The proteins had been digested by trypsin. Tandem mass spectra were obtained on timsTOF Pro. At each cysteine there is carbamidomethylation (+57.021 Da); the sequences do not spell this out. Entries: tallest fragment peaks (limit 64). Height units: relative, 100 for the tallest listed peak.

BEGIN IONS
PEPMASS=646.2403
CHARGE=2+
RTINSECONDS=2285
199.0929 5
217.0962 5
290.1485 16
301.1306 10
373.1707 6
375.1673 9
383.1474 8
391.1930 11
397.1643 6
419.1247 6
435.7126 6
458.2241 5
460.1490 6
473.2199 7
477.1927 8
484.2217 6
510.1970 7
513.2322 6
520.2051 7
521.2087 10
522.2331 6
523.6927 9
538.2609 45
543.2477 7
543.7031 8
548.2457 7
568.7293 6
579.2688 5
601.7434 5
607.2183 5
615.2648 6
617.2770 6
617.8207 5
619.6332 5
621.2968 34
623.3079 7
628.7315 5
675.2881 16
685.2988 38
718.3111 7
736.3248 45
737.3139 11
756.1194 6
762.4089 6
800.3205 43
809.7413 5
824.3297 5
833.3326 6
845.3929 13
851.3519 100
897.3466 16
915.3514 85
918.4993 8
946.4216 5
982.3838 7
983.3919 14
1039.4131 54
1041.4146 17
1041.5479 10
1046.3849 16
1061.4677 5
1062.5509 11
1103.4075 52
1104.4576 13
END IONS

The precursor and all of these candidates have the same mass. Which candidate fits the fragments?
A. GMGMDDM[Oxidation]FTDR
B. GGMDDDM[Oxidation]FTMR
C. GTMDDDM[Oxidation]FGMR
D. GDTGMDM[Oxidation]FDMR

GMGMDDM[Oxidation]FTDR (A). Matching b and y ions: 9 for A, 2 for B, 0 for C and 0 for D.

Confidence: 0.99
Interpreted peaks: y2 = 290.1485 | y3 = 391.1930 | y4 = 538.2609 | y5 = 685.2988 | y6 = 800.3205 | y7 = 915.3514 | y8 = 1046.3849 | y8^2 = 523.6927 | y9 = 1103.4075 | y5-CH4SO = 621.2968 | y6-CH4SO = 736.3248 | y7-CH4SO = 851.3519 | y7-H2O = 897.3466 | y9-CH4SO = 1039.4131 | y9-NH3^2 = 543.7031 | int. GMDD = 419.1247